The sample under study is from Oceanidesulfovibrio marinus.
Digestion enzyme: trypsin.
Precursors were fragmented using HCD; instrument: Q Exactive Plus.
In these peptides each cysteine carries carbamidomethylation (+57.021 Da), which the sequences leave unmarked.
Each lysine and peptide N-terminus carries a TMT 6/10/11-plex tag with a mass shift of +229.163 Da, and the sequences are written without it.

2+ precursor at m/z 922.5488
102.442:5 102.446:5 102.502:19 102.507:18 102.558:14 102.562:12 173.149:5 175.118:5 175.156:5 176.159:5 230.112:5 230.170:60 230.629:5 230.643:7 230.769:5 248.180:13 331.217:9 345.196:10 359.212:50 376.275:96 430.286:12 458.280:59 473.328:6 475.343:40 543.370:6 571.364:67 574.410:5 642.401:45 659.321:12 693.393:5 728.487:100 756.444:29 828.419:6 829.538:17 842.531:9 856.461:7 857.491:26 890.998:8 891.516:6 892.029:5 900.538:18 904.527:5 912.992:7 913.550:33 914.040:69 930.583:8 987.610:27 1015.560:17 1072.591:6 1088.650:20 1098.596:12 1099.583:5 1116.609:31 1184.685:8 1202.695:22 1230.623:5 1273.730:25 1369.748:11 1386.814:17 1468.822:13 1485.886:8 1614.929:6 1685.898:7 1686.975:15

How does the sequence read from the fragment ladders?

In neutral form, the 2+ precursor at m/z 922.5488 has a mass of 1843.083 Da.

y ions, from the C-terminus, starting at water plus a proton (19.018):
y1 376.275: +357.257 = K(+229.16)
y2 475.343: +99.068 = V
y3 574.410: +99.067 = V
y5 728.487: +154.077 = tentatively G + P, order unknown
y6 829.538: +101.051 = T
y7 930.583: +101.045 = T
y8 987.610: +57.027 = G
y9 1088.650: +101.040 = T
y10 1202.695: +114.045 = N
y11 1273.730: +71.035 = A
y12 1386.814: +113.084 = L/I
y13 1485.886: +99.072 = V
Delta mass, final y ion to intact peptide (MH+): 358.20 = E with the terminal +229.16

b ladder, read from the N-terminal end, beginning with a proton (1.007):
b1 359.212: +358.205 = E with the terminal +229.16
b2 458.280: +99.068 = V
b3 571.364: +113.084 = L/I
b4 642.401: +71.037 = A
b5 756.444: +114.043 = N
b6 857.491: +101.047 = T
b8 1015.560: +158.069 = tentatively A + S, or G + T, order unknown
b9 1116.609: +101.049 = T
b? 1369.748: +253.139 = tentatively P + R, order unknown
b? 1468.822: +99.074 = V
Difference between MH+ less water and the last b ion: 357.26 = K(+229.16)

Result: EVLANTGTT[154.077 Da]VVK, incomplete where a mass is shown. L = Leu or Ile.

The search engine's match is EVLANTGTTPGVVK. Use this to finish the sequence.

154.077 Da is PG, whose residues add up to 154.074.
Its calculated mass is 1843.082 Da, and the precursor gives 1843.083.

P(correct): 99%
Ions assigned: whole tag = 230.170, a1 = 331.217, b1 = 359.212, y1 = 376.275, a2 = 430.286, b2 = 458.280, y2 = 475.343, a3 = 543.370, b3 = 571.364, y3 = 574.410, b4 = 642.401, y5 = 728.487, b5 = 756.444, y6 = 829.538, b6 = 857.491, p-H2O 2+ = 913.550, p-NH3 2+ = 914.040, y7 = 930.583, y8 = 987.610, b8 = 1015.560, y9 = 1088.650, b9-H2O = 1098.596, b9-NH3 = 1099.583, b9 = 1116.609, y10-H2O = 1184.685, y10 = 1202.695, y11 = 1273.730, b12 = 1369.748, y12 = 1386.814, b13 = 1468.822, y13 = 1485.886